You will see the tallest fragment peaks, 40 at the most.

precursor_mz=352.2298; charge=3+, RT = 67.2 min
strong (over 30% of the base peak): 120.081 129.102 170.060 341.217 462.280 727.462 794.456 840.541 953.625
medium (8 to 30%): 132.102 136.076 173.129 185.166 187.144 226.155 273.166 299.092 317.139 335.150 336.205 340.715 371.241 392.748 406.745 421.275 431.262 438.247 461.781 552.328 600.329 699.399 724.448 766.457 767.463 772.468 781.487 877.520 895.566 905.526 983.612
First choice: TLLPLVSRR (more likely than not)
Marked peaks:
- y6, 727.462
- y7, 840.541
- y8, 953.625
- b7, 724.448
- a2, 187.144

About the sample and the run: Organism: Homo sapiens. Sample details: material: primary tumor tissue (colon); clinical group: colorectal adenocarcinoma; extract: HLA class I peptides (W6/32 immunoprecipitation). Digestion: none; peptides measured without protease treatment. The mass spectrometer was Orbitrap Ascend.